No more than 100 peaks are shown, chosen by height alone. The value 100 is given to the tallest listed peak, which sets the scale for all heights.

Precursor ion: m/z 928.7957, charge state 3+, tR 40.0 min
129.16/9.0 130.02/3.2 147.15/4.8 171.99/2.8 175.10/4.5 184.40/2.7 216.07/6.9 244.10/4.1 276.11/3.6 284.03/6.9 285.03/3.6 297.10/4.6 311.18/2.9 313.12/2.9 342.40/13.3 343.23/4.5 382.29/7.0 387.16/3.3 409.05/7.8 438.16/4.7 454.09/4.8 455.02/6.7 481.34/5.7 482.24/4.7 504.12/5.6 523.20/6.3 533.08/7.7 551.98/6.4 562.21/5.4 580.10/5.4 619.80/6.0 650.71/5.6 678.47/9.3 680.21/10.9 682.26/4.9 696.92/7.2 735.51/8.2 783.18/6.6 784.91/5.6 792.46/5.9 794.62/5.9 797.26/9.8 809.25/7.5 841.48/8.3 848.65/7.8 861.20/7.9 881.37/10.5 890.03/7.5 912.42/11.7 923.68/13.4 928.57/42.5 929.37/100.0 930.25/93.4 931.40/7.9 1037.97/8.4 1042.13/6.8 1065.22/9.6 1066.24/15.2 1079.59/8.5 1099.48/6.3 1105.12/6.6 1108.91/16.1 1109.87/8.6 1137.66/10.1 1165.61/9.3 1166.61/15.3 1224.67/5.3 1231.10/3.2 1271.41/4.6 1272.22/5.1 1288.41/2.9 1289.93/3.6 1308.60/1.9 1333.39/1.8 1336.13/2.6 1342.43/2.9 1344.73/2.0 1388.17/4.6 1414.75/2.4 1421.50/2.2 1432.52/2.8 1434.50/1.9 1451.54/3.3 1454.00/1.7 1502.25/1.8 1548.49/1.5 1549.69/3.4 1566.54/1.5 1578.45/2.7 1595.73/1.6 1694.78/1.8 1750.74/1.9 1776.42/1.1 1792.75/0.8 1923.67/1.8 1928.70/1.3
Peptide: LGNGLLSGEYSKPALEKDN(+0.98)DTAPEHK (prob. 98%)
Mods: deamidation on N19
Chemical formula: C120H190N32O44
Calculated monoisotopic mass: 2783.3614 Da
Cleavages seen: 10 of 25
Neutral mass: 2783.365 Da
Fragment matches: 1108.91 y20++, 912.42 y8, 1137.66 y10-H2O or b22++, 797.26 y7, 1165.61 y21++, 129.16 y1-H2O, 841.48 b9, 284.03 y2, 783.18 y14++, 682.26 y6, 147.15 y1, 438.16 b5-NH3, 1336.13 y25++

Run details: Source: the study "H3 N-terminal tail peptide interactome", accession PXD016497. The sample under study is from Xenopus laevis. Recorded for this sample: material: egg extract; extract: biotinylated H3.3 N-terminal tail peptide pull-down, streptavidin beads. Proteins were subjected to digestion with trypsin. Measured on Orbitrap Fusion (HCD). Low-resolution MS/MS; allow 0.5 m/z on fragment masses.